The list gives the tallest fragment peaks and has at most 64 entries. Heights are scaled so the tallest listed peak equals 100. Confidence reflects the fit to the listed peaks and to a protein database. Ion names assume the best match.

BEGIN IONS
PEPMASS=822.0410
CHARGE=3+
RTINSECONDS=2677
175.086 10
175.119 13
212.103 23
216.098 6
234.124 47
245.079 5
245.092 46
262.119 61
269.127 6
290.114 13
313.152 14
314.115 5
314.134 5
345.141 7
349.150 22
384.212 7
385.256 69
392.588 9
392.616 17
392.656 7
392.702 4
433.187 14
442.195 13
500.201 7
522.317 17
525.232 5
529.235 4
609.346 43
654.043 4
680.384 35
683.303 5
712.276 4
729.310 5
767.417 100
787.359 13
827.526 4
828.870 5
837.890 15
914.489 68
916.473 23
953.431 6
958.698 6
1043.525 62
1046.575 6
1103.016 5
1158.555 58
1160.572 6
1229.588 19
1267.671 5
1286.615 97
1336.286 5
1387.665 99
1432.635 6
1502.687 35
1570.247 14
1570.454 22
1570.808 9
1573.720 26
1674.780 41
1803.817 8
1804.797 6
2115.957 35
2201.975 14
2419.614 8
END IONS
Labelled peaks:
* 175.12 = y1
* 385.26 = y3
* 522.32 = y4
* 609.35 = y5
* 680.38 = y6
* 767.42 = y7
* 384.21 = y7(2+)
* 914.49 = y8
* 1043.53 = y9
* 1158.56 = y10
* 1229.59 = y11
* 1286.62 = y12
* 1387.67 = y13
* 1502.69 = y14
* 1573.72 = y15
* 787.36 = y15(2+)
* 1674.78 = y16
* 837.89 = y16(2+)
* 1803.82 = y17
* 2115.96 = y20
* 262.12 = b2
* 349.15 = b3
* 245.09 = b2-17
* 234.12 = a2
* 212.10 = PN internal
* 216.10 = NT internal
* 245.08 = DE internal
* 313.15 = PNT internal
* 345.14 = NTE internal
* 442.20 = PNTE internal
Peptide call: NFSPNTETADTGADEFSASHPLR
Match probability: 0.99
PTMs: none | Calculated mass: 2463.0939 Da | Precursor error: +3.0 ppm | Bond coverage: 18 of 22 | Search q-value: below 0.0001 | Protein: DUF459 domain-containing protein (FUT82_14750, A0A0B7GZG4) | Position in protein: 250-272 | Precursor neutral mass: 2463.101 Da | Residues whose order the peaks leave open: N1-F2, P4-T6, P21-L22

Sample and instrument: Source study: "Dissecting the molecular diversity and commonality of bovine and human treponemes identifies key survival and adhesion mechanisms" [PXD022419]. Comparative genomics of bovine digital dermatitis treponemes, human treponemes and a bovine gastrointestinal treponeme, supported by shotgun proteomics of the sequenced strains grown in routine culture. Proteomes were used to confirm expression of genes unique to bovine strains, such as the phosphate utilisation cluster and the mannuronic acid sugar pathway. Conditions of this sample: organism: Treponema phagedenis; material: cell pellet. Proteins were cut into peptides with trypsin. Mass spectrometer: Q Exactive.